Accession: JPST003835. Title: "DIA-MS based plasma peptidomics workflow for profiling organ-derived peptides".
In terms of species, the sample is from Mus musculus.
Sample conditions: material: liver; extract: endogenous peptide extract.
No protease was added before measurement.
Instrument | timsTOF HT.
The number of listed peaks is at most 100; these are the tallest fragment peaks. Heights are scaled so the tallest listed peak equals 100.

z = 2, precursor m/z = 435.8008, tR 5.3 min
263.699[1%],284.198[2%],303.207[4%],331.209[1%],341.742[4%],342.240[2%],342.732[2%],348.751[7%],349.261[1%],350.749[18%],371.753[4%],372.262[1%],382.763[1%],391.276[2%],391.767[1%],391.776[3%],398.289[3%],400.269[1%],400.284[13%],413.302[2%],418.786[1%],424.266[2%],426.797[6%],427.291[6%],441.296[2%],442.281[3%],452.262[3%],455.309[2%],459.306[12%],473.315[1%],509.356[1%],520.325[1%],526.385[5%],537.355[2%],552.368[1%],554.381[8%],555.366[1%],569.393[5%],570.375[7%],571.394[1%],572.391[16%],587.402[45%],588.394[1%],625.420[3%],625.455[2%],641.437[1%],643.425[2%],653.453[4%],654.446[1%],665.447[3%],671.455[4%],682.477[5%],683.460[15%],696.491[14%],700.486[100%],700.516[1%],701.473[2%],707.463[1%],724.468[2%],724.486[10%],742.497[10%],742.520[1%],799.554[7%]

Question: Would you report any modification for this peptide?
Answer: No, there is none to report.

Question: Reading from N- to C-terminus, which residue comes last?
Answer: Lysine, i.e. K.

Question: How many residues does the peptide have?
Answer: 8 amino acid residues.

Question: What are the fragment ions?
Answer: y6 = 700.486; y5 = 587.402; y6^2 = 350.749; y6-NH3 = 683.460; a7 = 696.491; y7^2 = 400.284; y4 = 459.306; b7 = 724.486; y5-NH3 = 570.375; y7 = 799.554; parent-H2O^2 = 426.797; parent-NH3^2 = 427.291; y3 = 303.207; y4-NH3 = 442.281; LKR internal = 398.289; b6 = 625.420; y4-H2O = 441.296; LKRG internal = 455.309; b3 = 284.198; y7-NH3^2 = 391.767; b7-NH3 = 707.463

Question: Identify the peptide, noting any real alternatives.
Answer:
1. AVLKRGVK (0.99)